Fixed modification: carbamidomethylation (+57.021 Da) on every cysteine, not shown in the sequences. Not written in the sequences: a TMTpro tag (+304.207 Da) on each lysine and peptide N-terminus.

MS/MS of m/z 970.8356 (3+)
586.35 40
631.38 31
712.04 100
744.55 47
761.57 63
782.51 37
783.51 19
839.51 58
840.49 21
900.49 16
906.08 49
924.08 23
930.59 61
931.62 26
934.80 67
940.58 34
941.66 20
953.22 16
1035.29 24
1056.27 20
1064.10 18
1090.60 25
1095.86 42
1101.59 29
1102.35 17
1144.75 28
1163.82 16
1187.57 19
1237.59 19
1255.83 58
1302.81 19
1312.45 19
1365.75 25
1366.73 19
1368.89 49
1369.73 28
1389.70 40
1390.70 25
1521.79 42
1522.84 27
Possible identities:
1) GGLVLWCFQGVSDSCTGPVNALIR, 99%
Theoretical neutral mass: 2909.4853 Da | Error: -0.1 ppm | Intensity explained: 76% | Cleavages seen: 17 of 23 | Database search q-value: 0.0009 | Source protein: Signal recognition particle receptor subunit alpha (SRPRA, P08240) | Species: Homo sapiens | Neutral mass: 2909.485 Da | Stretches of unproven order: G1-V4, F8-Q9, P18-V19, N20-A21
Peak annotations:
- y5, 586.35
- b4, 631.38
- b10^2, 712.04
- b5, 744.55
- b11^2, 761.57
- y7, 782.51
- y7 M+1, 783.51
- y8, 839.51
- y8 M+1, 840.49
- b14^2, 906.08
- b6, 930.59
- b6 M+1, 931.62
- y9, 940.58
- y9 M+1, 941.66
- b17-H2O^2, 1056.27
- b7, 1090.60
- y11, 1187.57
- b8 or y22-H2O^2, 1237.59
- b21^2, 1255.83
- y12, 1302.81
- b22^2, 1312.45
- b9, 1365.75
- b9 M+1, 1366.73
- b23^2, 1368.89
- y13, 1389.70
- y13 M+1, 1390.70
- b11, 1521.79
- b11 M+1, 1522.84

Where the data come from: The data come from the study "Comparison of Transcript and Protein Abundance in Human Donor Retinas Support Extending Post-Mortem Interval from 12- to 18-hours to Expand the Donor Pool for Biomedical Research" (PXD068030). The sample was sourced from Homo sapiens. Recorded for this sample: material: retina (macular punch inferior to fovea); mixed in multiplex: post-mortem interval 12 h and 18 h, 7 donors; fraction: high pH fraction 33% acetonitrile. Cleavage enzyme: trypsin. Mass spectrometer Orbitrap Eclipse, fragmentation CID. MS2 resolution: low (0.5 m/z tolerance).